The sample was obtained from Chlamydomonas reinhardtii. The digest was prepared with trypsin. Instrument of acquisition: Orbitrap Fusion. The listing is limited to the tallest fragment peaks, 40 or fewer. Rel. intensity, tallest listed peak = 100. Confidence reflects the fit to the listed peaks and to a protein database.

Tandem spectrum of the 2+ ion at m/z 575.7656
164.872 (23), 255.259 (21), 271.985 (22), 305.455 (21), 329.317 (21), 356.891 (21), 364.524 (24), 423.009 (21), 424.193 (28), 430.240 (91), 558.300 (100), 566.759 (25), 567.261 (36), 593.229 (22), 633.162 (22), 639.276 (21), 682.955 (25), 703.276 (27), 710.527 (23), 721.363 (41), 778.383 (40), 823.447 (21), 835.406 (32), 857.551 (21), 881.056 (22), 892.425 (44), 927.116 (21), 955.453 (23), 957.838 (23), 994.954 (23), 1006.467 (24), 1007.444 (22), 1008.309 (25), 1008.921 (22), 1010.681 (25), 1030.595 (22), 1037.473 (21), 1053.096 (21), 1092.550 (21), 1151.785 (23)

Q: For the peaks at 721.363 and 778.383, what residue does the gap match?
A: The difference is 57.020, which corresponds to glycine (G), residue mass 57.021.

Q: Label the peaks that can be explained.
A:
mz,ion
430.240,y_4
558.300,y_6
721.363,y_7
778.383,y_8
835.406,y_9
892.425,y_10
1006.467,y_12
593.229,b_8
703.276,b_10-H2O
566.759,parent-H2O^2

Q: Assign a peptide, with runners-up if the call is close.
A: SGGGGGGYGAPASR - 99%